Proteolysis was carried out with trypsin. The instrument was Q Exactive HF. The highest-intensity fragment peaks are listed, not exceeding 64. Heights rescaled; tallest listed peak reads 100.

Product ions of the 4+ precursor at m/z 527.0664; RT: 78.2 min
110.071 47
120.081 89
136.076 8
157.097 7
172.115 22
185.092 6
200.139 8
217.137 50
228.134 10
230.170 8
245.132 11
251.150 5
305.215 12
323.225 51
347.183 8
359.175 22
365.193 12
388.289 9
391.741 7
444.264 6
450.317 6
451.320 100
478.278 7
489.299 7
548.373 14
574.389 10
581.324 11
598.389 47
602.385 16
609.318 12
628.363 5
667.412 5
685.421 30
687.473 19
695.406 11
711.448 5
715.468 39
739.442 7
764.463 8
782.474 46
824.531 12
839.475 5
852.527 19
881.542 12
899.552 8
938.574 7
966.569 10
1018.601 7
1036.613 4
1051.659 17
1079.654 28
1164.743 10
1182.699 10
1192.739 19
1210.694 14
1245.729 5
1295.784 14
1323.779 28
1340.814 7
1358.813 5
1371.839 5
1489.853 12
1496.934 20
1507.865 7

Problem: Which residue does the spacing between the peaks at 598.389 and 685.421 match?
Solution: The observed gap, 87.032, agrees with the residue mass of serine (S), 87.032.

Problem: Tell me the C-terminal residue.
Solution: K = lysine.

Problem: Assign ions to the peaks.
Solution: 451.320 -> y(1) +K(tmtpro) | 598.389 -> y(2) +F | 685.421 -> y(3) +S | 782.474 -> y(4) +P | 391.741 -> y(4)(2+) | 1210.694 -> b(8) | 1323.779 -> b(9) +L | 1507.865 -> b(11) +PS | 667.412 -> y(3)-H2O | 764.463 -> y(4)-H2O | 1489.853 -> b(11)-H2O | 1182.699 -> a(8) | 1295.784 -> a(9) | 157.097 -> internal PS-CO | 185.092 -> internal PS | 200.139 -> internal LN-CO | 228.134 -> internal LN | 251.150 -> internal IH | 365.193 -> internal NIH | 478.278 -> internal LNIH | 110.071 -> Imm-H | 120.081 -> Imm-F | 305.215 -> tag ion

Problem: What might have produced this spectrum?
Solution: (tmtpro)-MLNIHPSLLPSFK(tmtpro)
Certainty: 99%
Close rivals: none